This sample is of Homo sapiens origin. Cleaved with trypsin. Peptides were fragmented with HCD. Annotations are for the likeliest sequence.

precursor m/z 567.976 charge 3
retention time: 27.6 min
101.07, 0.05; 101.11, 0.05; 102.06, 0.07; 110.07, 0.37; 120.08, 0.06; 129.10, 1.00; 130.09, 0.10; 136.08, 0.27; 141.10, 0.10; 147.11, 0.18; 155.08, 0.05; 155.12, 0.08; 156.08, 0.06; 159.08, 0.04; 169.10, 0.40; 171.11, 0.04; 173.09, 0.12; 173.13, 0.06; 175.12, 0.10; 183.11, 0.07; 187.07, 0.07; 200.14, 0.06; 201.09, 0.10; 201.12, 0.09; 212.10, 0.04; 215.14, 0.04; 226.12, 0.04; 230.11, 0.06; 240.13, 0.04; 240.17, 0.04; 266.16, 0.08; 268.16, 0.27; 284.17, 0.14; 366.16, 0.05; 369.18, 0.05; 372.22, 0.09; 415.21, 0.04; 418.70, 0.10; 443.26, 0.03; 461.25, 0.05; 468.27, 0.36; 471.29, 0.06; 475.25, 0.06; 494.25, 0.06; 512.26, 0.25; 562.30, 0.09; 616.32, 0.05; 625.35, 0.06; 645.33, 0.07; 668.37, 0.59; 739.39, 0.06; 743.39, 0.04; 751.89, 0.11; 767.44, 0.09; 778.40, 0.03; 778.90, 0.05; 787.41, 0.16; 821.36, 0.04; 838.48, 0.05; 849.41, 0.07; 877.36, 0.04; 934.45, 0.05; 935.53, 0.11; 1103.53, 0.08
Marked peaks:
y1+	147.11
y2+	284.17
y3+	415.21
y4+	512.26
y5+	625.35
y6+	739.39
y9+	1103.53
y10++	616.32
y13++	751.89
y14++	787.41
b2+	200.14
b5+	471.29
b14++	778.40
y1-H2O+	129.10
y1-NH3+	130.09
y2-H2O+	266.16
y4-H2O+	494.25
y14-NH3++	778.90
b2-NH3+	183.11
a1+	101.11
precursor-NH3+++	562.30
internal AAS-H2O	212.10
internal AAS	230.11
internal PMH	366.16
internal LKSN	443.26
Imm-H	110.07
Imm-Y	136.08
Possible peptides:
* KAASLKSNYNLPMHK	near certain
Modified residues: none
Elemental formula: C75H124N22O21S
Intensity explained: 49%
Bond coverage: 10 of 14
Source protein: Large ribosomal subunit protein uL4 (RPL4, P36578)
Species: Homo sapiens